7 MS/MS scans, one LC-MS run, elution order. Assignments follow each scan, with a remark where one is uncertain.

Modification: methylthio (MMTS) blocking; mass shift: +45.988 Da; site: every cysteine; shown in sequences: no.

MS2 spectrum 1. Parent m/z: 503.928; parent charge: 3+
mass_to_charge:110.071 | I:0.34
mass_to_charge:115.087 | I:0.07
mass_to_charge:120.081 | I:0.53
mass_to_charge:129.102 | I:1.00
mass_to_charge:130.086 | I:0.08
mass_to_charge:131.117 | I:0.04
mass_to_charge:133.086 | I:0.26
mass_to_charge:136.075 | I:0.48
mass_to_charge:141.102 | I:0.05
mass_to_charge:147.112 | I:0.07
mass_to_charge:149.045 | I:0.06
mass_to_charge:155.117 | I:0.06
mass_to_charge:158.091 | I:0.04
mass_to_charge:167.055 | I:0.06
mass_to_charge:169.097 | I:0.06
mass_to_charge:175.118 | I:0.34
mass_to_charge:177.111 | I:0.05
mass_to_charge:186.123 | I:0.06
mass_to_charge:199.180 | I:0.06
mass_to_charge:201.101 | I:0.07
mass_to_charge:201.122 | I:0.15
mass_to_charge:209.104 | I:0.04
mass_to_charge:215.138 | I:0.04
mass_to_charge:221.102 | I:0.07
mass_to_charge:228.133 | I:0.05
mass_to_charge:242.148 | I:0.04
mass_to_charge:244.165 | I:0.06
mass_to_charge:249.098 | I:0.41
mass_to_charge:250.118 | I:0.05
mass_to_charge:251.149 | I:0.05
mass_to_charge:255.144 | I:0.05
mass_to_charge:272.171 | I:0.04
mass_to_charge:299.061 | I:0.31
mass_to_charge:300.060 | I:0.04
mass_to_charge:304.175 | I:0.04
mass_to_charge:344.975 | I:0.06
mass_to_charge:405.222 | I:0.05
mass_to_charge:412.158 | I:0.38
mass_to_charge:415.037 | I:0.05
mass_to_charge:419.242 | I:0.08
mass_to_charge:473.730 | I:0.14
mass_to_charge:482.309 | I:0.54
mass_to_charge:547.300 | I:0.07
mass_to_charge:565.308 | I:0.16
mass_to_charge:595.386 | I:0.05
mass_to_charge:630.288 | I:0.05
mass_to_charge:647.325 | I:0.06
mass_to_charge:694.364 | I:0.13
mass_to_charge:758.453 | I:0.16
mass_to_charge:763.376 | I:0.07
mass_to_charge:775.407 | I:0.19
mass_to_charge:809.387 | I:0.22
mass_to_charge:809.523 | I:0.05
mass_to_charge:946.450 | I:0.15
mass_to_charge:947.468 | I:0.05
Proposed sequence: GKYTLHDFQIMR selected as M+1
Conf.: high
Alternatives: -
Mods: none; Bond coverage: 7 of 11; Protein match: cAMP-dependent protein kinase type 2 (TPK2, P06245); Measured neutral mass: 1508.762 Da (M+1 peak)
Annotation: immonium H 110.071 | immonium F 120.081 | immonium Y 136.075 | y1-NH3 158.091 | b2-NH3 169.097 | y1 175.118 | b2 186.123 | y3 419.242 | y7 2+ 473.730 | y4 547.300 | y5 694.364 | y6 809.387 | y7 946.450

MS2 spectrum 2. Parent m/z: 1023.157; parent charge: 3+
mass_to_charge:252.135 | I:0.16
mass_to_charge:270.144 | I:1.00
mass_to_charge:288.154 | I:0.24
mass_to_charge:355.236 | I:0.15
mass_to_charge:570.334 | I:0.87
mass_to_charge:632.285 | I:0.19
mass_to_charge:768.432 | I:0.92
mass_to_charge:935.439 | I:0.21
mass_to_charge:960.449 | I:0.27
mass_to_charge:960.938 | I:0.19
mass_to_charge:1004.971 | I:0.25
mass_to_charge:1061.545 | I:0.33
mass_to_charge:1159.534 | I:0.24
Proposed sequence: LSSLSASTSNISPSTSSTSISHS[Phospho]PTPANLR
Conf.: low
Alternatives: -
Measured neutral mass: 3066.449 Da
Annotation: b3-H2O 270.144 | b3 288.154 | y5 570.334 | y7 768.432 | y8 935.439 | y18 2+ 960.449 | b11 1061.545 | y10 1159.534

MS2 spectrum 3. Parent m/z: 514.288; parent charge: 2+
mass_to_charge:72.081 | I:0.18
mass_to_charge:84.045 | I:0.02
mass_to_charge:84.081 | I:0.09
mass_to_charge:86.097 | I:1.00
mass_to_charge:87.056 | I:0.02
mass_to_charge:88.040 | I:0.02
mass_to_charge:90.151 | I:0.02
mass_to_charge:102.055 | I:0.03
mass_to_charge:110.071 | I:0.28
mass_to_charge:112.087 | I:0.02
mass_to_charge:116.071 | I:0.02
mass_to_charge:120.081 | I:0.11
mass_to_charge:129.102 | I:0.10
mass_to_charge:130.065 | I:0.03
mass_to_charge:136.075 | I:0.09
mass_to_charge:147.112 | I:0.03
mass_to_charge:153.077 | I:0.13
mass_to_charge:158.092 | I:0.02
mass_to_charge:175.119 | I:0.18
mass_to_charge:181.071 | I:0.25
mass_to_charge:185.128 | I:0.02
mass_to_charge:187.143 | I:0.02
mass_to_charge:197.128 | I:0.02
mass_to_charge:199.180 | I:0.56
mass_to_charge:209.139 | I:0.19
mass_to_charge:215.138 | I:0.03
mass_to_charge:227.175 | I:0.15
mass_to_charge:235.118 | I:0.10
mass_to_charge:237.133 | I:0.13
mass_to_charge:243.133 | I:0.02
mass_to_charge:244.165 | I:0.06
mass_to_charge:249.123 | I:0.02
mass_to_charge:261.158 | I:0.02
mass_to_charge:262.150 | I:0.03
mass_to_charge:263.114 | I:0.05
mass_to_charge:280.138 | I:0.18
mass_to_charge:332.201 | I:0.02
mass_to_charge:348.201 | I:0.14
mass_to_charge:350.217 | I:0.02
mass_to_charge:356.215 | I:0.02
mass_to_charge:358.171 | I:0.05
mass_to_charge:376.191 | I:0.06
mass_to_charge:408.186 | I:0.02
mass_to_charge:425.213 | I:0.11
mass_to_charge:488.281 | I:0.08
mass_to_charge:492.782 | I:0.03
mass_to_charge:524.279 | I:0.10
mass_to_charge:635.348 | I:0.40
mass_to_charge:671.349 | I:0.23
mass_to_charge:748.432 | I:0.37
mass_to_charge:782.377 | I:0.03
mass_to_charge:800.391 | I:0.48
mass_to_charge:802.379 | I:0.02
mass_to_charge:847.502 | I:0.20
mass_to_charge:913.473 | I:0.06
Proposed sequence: LIEFVYSR selected as M+1
Conf.: high
Alternatives: -
Mods: none; Bond coverage: 7 of 7; Protein match: D-amino-acid N-acetyltransferase HPA3 (HPA3, P39979); Measured neutral mass: 1026.561 Da (M+1 peak)
Annotation: immonium V 72.081 | immonium E-H2O 84.045 | immonium L/I 86.097 | immonium E 102.055 | immonium R-NH3 112.087 | immonium F 120.081 | immonium Y 136.075 | y1-NH3 158.092 | y1 175.119 | a2 199.180 | int(IE-CO) 215.138 | b2 227.175 | int(IE) 243.133 | y2 262.150 | b3 356.215 | y3-NH3 408.186 | y3 425.213 | y4 524.279 | y5 671.349 | y6-H2O 782.377 | y6 800.391 | y7 913.473

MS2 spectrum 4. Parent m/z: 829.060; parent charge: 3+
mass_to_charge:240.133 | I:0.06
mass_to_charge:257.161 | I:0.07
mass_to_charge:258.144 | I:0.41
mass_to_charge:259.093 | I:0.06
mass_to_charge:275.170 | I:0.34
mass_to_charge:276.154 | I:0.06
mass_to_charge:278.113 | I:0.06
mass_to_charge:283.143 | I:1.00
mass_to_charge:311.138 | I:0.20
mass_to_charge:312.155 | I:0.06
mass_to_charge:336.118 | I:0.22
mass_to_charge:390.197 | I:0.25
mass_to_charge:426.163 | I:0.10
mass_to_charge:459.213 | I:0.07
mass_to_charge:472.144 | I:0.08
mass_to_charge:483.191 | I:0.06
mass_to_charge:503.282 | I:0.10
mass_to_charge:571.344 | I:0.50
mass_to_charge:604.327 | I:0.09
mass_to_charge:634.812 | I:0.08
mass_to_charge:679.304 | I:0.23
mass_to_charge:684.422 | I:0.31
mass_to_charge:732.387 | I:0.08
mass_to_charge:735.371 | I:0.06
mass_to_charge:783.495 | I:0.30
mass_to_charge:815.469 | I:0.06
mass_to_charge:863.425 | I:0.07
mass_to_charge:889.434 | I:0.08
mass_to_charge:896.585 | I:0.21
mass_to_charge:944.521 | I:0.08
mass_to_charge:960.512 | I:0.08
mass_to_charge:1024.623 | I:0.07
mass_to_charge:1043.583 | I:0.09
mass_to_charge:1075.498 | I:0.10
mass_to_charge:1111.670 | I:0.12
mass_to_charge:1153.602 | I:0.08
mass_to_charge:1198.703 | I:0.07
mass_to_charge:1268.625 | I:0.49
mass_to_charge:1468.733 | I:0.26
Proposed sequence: FYDGYNGSISIN[Deamidated]GHNIQTIDQK
Conf.: medium
Alternatives: FYDGYNGSISINGHN[Deamidated]IQTIDQK - very low
Protein match: Alpha-factor-transporting ATPase (STE6, P12866); Measured neutral mass: 2484.158 Da
Annotation for the leading candidate: y2-H2O 257.161 | y2-NH3 258.144 | y2 275.170 | int(YN) 278.113 | a2 283.143 | b2 311.138 | int(YDG) 336.118 | y3 390.197 | b3 426.163 | b4 483.191 | y4 503.282 | y5 604.327 | y11 2+ 634.812 | y6 732.387 | y10 1153.602 | y11 1268.625 | y13 1468.733

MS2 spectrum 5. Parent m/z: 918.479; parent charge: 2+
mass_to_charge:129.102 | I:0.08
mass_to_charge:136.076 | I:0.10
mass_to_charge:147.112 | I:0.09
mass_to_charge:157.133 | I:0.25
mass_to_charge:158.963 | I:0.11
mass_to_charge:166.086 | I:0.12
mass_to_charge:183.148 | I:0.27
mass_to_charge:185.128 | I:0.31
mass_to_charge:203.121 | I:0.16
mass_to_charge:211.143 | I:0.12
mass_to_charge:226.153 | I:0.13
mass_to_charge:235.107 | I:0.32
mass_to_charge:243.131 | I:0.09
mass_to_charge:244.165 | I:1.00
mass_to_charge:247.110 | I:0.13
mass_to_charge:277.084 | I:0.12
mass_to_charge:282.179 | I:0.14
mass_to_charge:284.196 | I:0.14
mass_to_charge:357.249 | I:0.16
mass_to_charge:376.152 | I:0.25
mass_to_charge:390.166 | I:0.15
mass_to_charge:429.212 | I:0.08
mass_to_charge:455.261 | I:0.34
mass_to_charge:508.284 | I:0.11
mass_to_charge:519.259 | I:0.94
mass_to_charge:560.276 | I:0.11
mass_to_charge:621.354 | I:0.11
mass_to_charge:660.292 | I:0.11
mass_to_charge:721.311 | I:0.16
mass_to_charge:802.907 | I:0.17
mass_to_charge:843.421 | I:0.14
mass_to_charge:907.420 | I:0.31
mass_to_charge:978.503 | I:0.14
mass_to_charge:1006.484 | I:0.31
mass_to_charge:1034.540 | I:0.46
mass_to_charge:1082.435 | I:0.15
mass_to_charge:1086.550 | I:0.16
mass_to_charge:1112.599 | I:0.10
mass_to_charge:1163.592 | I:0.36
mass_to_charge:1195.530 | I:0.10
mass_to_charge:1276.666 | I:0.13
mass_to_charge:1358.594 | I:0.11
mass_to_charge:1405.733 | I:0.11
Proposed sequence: AIVM[Oxidation]ELEN[Deamidated]GQITYIPK
Conf.: fairly high
Alternatives: AIVM[Oxidation]ELENGQ[Deamidated]ITYIPK - very low
Too few site-determining ions to place the modification firmly.
Mods: oxidation on M4 and deamidation on N8; Bond coverage: 10 of 15; Protein match: ER membrane protein complex subunit 1 (EMC1, P25574); Measured neutral mass: 1834.943 Da
Annotation for the leading candidate: y1-H2O 129.102 | immonium Y 136.076 | y1 147.112 | a2 157.133 | b2 185.128 | y2-H2O 226.153 | y2 244.165 | b3 284.196 | y3 357.249 | int(VM[Oxidation]E) 376.152 | int(M[Oxidation]EL) 390.166 | b5 560.276 | y5 621.354 | y9 1034.540 | y10 1163.592 | y11 1276.666 | y12 1405.733

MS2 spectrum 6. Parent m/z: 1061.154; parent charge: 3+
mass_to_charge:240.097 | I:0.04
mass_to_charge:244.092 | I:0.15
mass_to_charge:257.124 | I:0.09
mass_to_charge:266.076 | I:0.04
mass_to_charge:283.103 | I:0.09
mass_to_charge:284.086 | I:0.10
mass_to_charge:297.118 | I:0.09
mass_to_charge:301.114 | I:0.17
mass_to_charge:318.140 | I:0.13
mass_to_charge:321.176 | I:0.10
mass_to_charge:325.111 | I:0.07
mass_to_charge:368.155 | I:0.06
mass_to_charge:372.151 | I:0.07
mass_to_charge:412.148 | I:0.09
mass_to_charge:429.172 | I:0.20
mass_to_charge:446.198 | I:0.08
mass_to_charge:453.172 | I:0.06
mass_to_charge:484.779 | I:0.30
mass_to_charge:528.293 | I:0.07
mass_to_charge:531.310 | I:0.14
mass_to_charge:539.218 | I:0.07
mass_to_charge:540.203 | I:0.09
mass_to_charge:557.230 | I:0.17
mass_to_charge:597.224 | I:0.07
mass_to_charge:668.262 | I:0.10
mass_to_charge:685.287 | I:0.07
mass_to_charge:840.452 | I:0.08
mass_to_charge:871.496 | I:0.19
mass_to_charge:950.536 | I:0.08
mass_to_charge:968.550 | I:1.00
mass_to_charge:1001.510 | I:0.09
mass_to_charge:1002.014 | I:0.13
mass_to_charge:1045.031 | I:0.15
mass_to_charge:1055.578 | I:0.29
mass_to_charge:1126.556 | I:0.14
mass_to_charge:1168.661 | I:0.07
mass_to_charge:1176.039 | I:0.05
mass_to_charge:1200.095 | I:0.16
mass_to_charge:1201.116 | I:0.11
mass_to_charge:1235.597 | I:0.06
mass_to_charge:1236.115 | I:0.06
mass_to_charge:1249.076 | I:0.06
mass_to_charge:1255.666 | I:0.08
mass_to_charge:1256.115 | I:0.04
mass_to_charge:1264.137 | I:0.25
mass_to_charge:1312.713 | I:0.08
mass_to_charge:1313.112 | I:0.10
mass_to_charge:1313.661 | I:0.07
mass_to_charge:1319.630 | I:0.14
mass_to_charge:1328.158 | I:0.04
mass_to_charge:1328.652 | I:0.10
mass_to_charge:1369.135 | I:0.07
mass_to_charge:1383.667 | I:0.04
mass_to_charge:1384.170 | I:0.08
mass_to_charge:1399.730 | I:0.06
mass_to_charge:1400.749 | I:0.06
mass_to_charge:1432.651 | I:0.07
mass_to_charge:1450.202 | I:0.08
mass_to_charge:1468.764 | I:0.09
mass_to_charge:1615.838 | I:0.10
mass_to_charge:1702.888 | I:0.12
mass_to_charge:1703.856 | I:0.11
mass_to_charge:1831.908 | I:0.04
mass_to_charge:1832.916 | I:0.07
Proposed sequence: NADQQGAFYSGLESFS[Phospho]SGSLSPPSRPLSSK
Conf.: medium
Alternatives: NADQQGAFYSGLESFSS[Phospho]GSLSPPSRPLSSK - very low
Too few site-determining ions to place the modification firmly.
Protein match: Protein PAL1 (PAL1, Q05518); Measured neutral mass: 3180.440 Da
Annotation for the leading candidate: int(DQ) 244.092 | int(QQ) 257.124 | b3-H2O 283.103 | b3-NH3 284.086 | b3 301.114 | y3 321.176 | int(DQQ) 372.151 | b4-NH3 412.148 | b4 429.172 | y9 2+ 484.779 | y10 2+ 528.293 | y5 531.310 | b5-H2O 539.218 | b5-NH3 540.203 | b5 557.230 | b6-NH3 597.224 | b7-NH3 668.262 | b7 685.287 | y8 871.496 | y9-H2O 950.536 | y9 968.550 | y20-H3PO4 2+ 1001.510 | y20-H3PO4 2+ isotope 1002.014 | y21-H3PO4 2+ 1045.031 | y10 1055.578 | y22-H3PO4 2+ 1126.556 | y11 1168.661 | y23-H3PO4 2+ 1200.095 | y24-H3PO4 2+ 1235.597 | y23 2+ 1249.076 | y25-H3PO4 2+ 1264.137 | y13 1312.713 | y25 2+ 1313.112 | y26-H3PO4 2+ 1328.158 | y26-H3PO4 2+ isotope 1328.652 | y27-NH3 2+ 1432.651 | y15-H3PO4 1468.764 | y16-H3PO4 1615.838 | y17-H3PO4 1702.888 | y18-H3PO4 1831.908 | y18-H3PO4 isotope 1832.916

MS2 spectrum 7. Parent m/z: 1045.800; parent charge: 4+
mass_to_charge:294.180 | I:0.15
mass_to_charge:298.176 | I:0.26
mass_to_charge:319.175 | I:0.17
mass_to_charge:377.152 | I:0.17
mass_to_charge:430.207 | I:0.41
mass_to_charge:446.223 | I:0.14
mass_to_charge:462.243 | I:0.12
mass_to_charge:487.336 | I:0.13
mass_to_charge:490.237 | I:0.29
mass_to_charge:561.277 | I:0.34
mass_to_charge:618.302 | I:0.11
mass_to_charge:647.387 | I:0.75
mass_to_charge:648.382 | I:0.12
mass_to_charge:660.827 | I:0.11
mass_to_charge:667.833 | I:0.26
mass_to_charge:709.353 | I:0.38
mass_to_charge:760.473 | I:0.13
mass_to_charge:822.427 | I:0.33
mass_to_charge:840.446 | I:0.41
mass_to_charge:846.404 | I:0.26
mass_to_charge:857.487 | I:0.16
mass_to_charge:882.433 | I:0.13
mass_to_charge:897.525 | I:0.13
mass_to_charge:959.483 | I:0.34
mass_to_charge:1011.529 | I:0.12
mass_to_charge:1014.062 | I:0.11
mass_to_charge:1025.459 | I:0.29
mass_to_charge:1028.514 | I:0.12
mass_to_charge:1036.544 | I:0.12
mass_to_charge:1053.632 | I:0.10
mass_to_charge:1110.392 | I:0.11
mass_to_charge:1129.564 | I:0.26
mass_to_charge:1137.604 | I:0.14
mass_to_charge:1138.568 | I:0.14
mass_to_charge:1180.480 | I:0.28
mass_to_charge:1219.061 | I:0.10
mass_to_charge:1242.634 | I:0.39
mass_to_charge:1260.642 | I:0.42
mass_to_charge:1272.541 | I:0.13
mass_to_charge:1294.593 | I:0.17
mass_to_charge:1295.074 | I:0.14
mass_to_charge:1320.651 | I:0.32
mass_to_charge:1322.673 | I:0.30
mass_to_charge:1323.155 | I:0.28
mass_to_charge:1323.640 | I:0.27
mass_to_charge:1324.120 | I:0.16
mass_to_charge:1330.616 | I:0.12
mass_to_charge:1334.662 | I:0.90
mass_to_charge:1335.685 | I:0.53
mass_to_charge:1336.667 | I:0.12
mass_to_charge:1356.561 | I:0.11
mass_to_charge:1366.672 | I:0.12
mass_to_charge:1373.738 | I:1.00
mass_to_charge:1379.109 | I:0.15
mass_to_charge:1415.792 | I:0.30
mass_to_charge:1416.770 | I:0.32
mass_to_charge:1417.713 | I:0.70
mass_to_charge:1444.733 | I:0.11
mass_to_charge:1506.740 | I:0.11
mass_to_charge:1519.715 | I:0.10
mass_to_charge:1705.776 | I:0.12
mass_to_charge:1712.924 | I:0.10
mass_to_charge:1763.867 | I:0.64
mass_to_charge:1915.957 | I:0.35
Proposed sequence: ELTSPQALPLSPITSPILNYQPLSNSPPPDFDFDLAKR selected as M+1
Conf.: low
Alternatives: -
Measured neutral mass: 4179.171 Da (M+1 peak)
Annotation: int(PLS) 298.176 | y4 487.336 | y11 2+ 660.827 | y12 2+ 709.353 | b8-H2O 822.427 | b8 840.446 | y8 1011.529 | b11 1137.604 | y11 1320.651 | y23 2+ 1322.673 | y12 1417.713 | y17 1915.957

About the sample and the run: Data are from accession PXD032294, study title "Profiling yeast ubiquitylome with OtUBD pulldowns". This one is from Saccharomyces cerevisiae. Sample details: material: whole cell lysate, affinity pulldown eluate; medium: YPD; time: mid-exponential phase. The proteins were cleaved with trypsin. Tandem mass spectra were obtained on Q Exactive.